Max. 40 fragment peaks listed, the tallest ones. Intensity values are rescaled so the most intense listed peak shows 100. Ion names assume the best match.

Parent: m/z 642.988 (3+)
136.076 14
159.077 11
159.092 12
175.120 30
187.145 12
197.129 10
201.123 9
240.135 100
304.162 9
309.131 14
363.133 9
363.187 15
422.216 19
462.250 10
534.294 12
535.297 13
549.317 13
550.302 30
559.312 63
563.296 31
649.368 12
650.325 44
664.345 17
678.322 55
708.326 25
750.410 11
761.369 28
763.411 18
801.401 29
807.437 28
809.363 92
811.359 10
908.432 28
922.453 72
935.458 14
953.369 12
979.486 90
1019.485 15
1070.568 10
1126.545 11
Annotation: b(3) = 309.13 | y(3) = 363.19 | b(4) = 422.22 | y(4) = 462.25 | b(5) = 535.30 | y(5) = 559.31 | b(6) = 650.33 | y(7) = 761.37 | b(7) = 763.41 | y(14)-17^2+ = 801.40 | y(8) = 908.43 | y(16)^2+ = 935.46
Hits:
* GHNILDLQQFSDPVSEK (prob. 0.99)
Molecular formula: C84H131N23O29; Theoretical neutral mass: 1925.9483 Da; Intensity explained: 28%; Bond coverage: 11 of 16; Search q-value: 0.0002; Protein: ACT domain-containing protein (SMACR_08524, A0A8S8ZFD9); Position in protein: 32-48; Observed mass: 1925.942 Da

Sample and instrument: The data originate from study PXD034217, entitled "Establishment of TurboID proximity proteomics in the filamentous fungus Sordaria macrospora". The sample under study is from Sordaria macrospora. Sample conditions: material: mycelium; medium: Sordaria Westergaard's medium with 50 nM biotin and 40 mg/L arginine; time: 4 days growth; treatment: biotin boost 10 µM, 30 min; extract: biotin affinity purification (Strep-Tactin). Cleaved with trypsin. These spectra were measured on Q Exactive HF. Multiply charged fragments may be listed at their singly charged m/z, since the data were charge-deconvoluted.